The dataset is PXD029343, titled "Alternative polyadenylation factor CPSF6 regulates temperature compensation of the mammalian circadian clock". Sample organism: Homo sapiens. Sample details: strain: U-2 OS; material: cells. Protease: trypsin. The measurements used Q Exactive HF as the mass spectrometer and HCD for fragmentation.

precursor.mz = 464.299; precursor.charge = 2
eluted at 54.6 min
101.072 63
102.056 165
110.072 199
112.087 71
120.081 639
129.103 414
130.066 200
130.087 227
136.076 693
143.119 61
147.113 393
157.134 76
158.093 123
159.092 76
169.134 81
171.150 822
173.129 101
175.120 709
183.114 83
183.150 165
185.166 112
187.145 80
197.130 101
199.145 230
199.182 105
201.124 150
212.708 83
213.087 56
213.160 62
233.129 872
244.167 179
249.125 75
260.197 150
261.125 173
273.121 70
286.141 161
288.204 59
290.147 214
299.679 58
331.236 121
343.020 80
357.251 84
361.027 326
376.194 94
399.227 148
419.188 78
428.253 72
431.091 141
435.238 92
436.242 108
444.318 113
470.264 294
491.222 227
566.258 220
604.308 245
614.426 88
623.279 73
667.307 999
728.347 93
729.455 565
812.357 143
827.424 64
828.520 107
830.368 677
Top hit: VVDAVLAIK - high
Molecular formula: C43H78N10O12 | Explained intensity: 26% | Bond coverage: 7 of 8 | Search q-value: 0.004 | Protein match: T-complex protein 1 subunit alpha (TCP1, P17987) | Peptide ends: one end was not made by the enzyme | Order not shown by the fragments: A4-V5
Marked peaks: y1-H2O = 129.103, y1-NH3 = 130.087, y1 = 147.113, a2 = 171.150, b2 = 199.145, y2 = 260.197, internal VDA = 286.141, y3 = 331.236, internal DAVL = 399.227, y4 = 444.318, y6 = 614.426, y7 = 729.455, y8 = 828.520